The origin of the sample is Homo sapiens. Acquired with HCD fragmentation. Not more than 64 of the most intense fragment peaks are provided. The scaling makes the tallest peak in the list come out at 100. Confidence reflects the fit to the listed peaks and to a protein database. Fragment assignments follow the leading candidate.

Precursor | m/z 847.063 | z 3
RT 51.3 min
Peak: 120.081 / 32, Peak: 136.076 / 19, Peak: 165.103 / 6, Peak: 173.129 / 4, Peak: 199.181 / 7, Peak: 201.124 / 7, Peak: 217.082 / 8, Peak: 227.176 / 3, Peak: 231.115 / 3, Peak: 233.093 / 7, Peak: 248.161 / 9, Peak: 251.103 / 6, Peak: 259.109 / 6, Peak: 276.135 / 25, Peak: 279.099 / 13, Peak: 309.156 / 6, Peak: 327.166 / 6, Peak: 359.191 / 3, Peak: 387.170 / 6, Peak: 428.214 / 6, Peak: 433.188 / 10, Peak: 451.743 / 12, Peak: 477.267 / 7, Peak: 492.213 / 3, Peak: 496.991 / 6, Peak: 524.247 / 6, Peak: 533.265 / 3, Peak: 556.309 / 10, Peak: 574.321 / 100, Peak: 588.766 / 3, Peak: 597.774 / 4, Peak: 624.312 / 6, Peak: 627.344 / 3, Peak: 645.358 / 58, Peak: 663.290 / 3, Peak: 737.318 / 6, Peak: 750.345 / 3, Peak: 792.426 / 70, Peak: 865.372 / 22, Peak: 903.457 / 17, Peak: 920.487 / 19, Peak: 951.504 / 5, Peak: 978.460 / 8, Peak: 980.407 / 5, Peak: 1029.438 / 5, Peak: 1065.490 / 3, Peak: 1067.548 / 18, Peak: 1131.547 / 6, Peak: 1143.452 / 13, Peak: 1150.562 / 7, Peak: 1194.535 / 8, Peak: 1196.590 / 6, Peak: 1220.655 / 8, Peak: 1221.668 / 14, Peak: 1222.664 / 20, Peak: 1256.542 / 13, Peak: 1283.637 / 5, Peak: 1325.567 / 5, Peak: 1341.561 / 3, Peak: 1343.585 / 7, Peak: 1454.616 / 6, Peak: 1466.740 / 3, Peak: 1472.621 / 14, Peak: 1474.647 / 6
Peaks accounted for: 120.081 (Imm-F), 136.076 (Imm-Y), 173.129 (int. SI-CO), 201.124 (int. SI), 217.082 (int. SE), 248.161 (y2), 251.103 (a2), 276.135 (int. FQ), 279.099 (b2), 309.156 (int. PTQ-H2O), 327.166 (int. PTQ), 359.191 (y3-NH3), 428.214 (int. PTQT), 451.743 (y8-H2O²⁺), 477.267 (y4), 492.213 (int. SEFQ), 556.309 (y5-H2O), 574.321 (y5), 627.344 (y6-H2O), 645.358 (y6), 663.290 (b12-H2O²⁺), 792.426 (y7), 865.372 (b15-H2O²⁺), 903.457 (y8-NH3), 920.487 (y8), 1067.548 (y9), 1143.452 (b10), 1196.590 (y10), 1256.542 (b11), 1283.637 (y11), 1325.567 (b12-H2O), 1343.585 (b12), 1454.616 (b13-H2O), 1472.621 (b13)
Top hit: YDPEEHGSIDLSEFQFAPTQTK
Posterior probability: 0.99
Close rivals: none
Molecular formula: C113H163N27O40 | Calculated mass: 2538.1551 Da | Backbone bonds with an ion: 11 of 21 | Organism: Homo sapiens